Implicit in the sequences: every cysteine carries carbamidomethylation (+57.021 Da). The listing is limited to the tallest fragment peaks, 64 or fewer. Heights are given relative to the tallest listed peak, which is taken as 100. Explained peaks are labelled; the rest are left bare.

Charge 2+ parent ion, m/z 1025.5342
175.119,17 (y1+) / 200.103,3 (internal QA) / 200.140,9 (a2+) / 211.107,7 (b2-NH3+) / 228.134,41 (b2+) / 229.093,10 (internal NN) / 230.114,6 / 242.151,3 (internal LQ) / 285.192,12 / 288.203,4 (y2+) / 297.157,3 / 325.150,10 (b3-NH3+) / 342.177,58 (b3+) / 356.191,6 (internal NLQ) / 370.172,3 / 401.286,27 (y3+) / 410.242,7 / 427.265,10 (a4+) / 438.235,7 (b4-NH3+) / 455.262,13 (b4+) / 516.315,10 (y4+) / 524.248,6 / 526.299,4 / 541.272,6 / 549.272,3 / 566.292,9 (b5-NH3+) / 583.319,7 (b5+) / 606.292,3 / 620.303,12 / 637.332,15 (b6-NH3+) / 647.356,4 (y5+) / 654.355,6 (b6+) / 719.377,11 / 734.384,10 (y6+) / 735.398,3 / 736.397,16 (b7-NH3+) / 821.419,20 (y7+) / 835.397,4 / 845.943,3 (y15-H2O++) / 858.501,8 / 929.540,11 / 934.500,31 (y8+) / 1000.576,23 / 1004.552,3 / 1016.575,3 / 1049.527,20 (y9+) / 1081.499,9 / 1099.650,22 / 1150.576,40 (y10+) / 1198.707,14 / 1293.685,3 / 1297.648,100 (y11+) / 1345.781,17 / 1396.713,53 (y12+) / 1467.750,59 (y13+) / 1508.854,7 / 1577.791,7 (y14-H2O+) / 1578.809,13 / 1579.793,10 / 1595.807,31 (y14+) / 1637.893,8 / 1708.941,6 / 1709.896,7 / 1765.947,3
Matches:
#1 LNNLQAVFTDLSSMDLIR - confident
Modifications: none; Formula: C89H148N24O29S; Precursor mass error: -1.3 ppm; Order not shown by the fragments: L1-N2

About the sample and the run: Sample from Homo sapiens. Conditions of this sample: strain: LoVo. The proteins had been digested by trypsin. Dissociation method: HCD.